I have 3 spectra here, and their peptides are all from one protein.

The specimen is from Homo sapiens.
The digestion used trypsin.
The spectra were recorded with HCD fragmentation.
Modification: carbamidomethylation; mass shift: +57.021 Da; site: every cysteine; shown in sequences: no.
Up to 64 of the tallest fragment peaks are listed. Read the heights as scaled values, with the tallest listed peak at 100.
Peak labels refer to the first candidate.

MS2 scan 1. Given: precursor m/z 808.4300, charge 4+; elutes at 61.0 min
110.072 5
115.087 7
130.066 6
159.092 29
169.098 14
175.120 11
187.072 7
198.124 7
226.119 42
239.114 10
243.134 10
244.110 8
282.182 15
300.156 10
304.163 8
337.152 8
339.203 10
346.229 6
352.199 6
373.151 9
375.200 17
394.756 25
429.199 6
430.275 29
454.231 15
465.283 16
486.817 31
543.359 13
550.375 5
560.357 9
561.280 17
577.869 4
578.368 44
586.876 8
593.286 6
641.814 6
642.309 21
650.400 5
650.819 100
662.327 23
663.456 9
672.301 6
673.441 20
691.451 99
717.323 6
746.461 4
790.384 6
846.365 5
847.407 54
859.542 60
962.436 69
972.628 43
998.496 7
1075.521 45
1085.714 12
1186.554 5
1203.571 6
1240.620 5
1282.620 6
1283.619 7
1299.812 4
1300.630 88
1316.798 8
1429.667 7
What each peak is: 175.120 = y1 +R, 304.163 = y2 +E, 375.200 = y3 +A, 561.280 = y4 +W, 662.327 = y5 +T, 790.384 = y6 +Q, 847.407 = y7 +G, 962.436 = y8 +D, 1075.521 = y9 +I, 1203.571 = y10 +Q, 1300.630 = y11 +P, 650.819 = y11^2, 1429.667 = y12 +E, 239.114 = b2 +HT, 352.199 = b3 +L, 465.283 = b4 +L, 578.368 = b5 +L, 691.451 = b6 +L, 346.229 = b6^2, 394.756 = b7^2 +P, 859.542 = b8 +A, 430.275 = b8^2, 972.628 = b9 +L, 486.817 = b9^2, 1085.714 = b10 +L, 543.359 = b10^2, 586.876 = b11^2 +S, 1316.798 = b13 +SG, 1186.554 = y10-17, 593.286 = y10-18^2, 1282.620 = y11-18, 641.814 = y11-18^2, 642.309 = y11-17^2, 560.357 = b5-18, 673.441 = b6-18, 577.869 = b11-18^2, 550.375 = a5, 663.456 = a6, 169.098 = int PA, 187.072 = int GE, 198.124 = int PQ-28, 226.119 = int PQ, 243.134 = int EL, 244.110 = int GW, 282.182 = int LPA, 300.156 = int GEL, 339.203 = int PQI, 373.151 = int WGE, 429.199 = int GELE, 454.231 = int PQID, 110.072 = imm H, 159.092 = imm W, 1283.619 = y11-18 isotope
Best candidate: HTLLLLPALLSSGWGELEPQIDGQTWAER
Estimated confidence: 99%
Not ruled out: nothing close

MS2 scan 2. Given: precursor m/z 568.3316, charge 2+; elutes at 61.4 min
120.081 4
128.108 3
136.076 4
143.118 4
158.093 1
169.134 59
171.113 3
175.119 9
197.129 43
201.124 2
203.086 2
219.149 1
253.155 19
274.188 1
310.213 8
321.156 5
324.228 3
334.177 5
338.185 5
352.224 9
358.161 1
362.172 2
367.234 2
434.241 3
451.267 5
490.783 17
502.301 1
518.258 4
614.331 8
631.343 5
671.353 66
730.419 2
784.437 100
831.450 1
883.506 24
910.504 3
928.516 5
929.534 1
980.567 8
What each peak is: 175.119 = y1 +R, 338.185 = y2 +Y, 451.267 = y3 +I, 614.331 = y4 +Y, 671.353 = y5 +G, 784.437 = y6 +L, 883.506 = y7 +V, 980.567 = y8 +P, 490.783 = y8^2, 253.155 = b2 +[Acetyl]-LP, 352.224 = b3 +V, 158.093 = y1-17, 321.156 = y2-17, 434.241 = y3-17, 128.108 = a1, 324.228 = a3, 143.118 = int LG-28, 169.134 = int PV-28, 171.113 = int LG, 197.129 = int PV, 310.213 = int PVL, 334.177 = int LGY, 367.234 = int PVLG, 136.076 = imm Y
Best candidate: [Acetyl]-LPVLGYIYR
Estimated confidence: 99%
Not ruled out: nothing close

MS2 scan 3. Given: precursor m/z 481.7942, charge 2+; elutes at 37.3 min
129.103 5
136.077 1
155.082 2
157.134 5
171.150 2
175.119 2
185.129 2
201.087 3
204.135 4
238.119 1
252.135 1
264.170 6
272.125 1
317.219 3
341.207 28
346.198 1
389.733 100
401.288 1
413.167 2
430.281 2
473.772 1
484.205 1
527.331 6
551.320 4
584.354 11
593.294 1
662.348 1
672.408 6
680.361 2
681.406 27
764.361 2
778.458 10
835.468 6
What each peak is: 175.119 = y1 +R, 430.281 = y4 +AAL, 527.331 = y5 +P, 264.170 = y5^2, 584.354 = y6 +G, 681.406 = y7 +P, 341.207 = y7^2, 778.458 = y8 +P, 389.733 = y8^2, 185.129 = b2 +AL, 157.134 = a2, 155.082 = int PG, 252.135 = int PPG
Best candidate: ALPPGPAALR
Estimated confidence: 99%
Not ruled out: nothing close

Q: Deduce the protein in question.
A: Transmembrane protein 25 (TMEM25, Q86YD3).

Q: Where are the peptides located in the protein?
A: ALPPGPAALR (2-11), HTLLLLPALLSSGWGELEPQIDGQTWAER (12-40), LPVLGYIYR (347-355).

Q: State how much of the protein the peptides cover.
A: The peptides include 48 of the 366 residues of the protein (13%).